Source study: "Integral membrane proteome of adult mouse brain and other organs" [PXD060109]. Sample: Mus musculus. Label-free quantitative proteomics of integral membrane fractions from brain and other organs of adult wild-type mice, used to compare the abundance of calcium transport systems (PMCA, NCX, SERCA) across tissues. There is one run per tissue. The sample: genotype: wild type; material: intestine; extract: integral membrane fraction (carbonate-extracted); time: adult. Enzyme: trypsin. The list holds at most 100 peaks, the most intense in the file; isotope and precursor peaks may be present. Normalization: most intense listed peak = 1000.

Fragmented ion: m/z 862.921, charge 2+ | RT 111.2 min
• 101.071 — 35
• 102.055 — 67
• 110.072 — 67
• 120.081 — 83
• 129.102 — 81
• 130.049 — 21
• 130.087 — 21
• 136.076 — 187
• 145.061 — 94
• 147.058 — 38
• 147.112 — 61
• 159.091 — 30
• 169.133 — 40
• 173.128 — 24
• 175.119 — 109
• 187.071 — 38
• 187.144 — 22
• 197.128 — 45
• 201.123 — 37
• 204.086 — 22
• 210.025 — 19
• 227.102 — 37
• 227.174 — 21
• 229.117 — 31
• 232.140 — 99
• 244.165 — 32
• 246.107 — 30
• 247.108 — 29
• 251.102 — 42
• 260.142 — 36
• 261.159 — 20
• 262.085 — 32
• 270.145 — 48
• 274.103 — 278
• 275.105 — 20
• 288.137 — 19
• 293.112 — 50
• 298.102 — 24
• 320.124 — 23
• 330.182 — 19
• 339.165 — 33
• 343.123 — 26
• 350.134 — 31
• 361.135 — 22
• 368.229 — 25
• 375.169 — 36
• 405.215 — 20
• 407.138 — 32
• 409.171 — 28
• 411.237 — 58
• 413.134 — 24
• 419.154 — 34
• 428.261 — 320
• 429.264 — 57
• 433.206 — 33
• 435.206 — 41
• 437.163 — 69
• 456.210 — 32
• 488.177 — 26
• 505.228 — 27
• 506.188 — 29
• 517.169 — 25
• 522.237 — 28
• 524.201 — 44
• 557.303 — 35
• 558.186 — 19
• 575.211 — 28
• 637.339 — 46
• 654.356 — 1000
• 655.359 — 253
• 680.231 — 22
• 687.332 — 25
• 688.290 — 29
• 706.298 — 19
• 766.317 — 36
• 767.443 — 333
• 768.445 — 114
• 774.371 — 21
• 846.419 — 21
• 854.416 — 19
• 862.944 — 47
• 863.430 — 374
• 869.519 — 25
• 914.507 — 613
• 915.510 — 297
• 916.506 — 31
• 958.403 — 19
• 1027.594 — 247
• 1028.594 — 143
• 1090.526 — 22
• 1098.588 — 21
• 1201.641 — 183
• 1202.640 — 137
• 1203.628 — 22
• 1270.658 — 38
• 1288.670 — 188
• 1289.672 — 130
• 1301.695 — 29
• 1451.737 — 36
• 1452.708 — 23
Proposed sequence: SGEYSC[+71.0371]IFLPEPVGR - fairly high, 90%
Modified residues: propionamide on C6
Molecular formula: C77H117N19O24S
Monoisotopic mass: 1723.8240 Da
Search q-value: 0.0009
Species: Mus musculus
Residues whose order the peaks leave open: S1-G2, P12-V13
Explained peaks:
  102.055 imm. E
  120.081 imm. F
  136.076 imm. Y
  145.061 b2
  169.133 internal PV-CO
  175.119 y1
  187.071 internal GE
  197.128 internal PV
  227.102 internal PE
  232.140 y2
  246.107 a3
  251.102 internal YS
  260.142 internal C[+71.0371]I-CO
  261.159 internal IF
  262.085 internal SC[+71.0371]
  274.103 b3
  275.105 internal EY-H2O
  288.137 internal C[+71.0371]I
  293.112 internal EY
  350.134 internal GEY
  375.169 internal SC[+71.0371]I
  409.171 a4
  411.237 y4-NH3
  419.154 b4-H2O
  428.261 y4
  429.264 y4 13C
  435.206 internal C[+71.0371]IF
  437.163 b4
  506.188 b5-H2O
  522.237 internal SC[+71.0371]IF
  524.201 b5
  557.303 y5
  654.356 y6
  655.359 y6 13C
  680.231 b6-H2O
  767.443 y7
  768.445 y7 13C
  914.507 y8
  915.510 y8 13C
  916.506 y8 13C2
  958.403 b8
  1027.594 y9
  1028.594 y9 13C
  1201.641 y10
  1202.640 y10 13C
  1270.658 y11-H2O
  1288.670 y11
  1289.672 y11 13C
  1451.737 y12